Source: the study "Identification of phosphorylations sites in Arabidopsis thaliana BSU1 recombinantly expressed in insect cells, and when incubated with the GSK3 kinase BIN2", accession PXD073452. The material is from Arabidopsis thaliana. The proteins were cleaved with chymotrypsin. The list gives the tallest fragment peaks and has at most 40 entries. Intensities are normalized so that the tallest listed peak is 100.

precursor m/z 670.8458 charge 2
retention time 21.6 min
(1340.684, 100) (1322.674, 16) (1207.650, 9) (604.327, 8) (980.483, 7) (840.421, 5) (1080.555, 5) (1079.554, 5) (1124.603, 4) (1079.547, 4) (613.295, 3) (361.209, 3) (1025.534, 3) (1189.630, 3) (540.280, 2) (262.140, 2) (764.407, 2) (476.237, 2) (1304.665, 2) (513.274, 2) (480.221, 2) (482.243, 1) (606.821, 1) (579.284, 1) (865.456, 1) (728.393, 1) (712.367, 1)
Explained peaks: y2 = 262.140, y3 = 361.209, y4 = 476.237, y5 = 613.295, y6 = 712.367, y8 = 840.421, y10 = 1025.534, y10++ = 513.274, y11 = 1124.603, b8 = 728.393, b9 = 865.456, b10 = 980.483, b11 = 1079.547, b11++ = 540.280, b12 = 1207.650, b12++ = 604.327, b12-H2O = 1189.630, p = 1340.684, b11 isotope = 1080.555
Likeliest peptide: ESVGKGAVHDVKD
Confidence in the match: secure, 99%
Not ruled out: n/a
Modified residues: none; Calculated mass: 1339.6732 Da; Error: +2.9 ppm; Backbone bonds with an ion: 9 of 12; Observed mass: 1339.677 Da; Residues the ladder does not order: E1-S2, G4-K5, G6-A7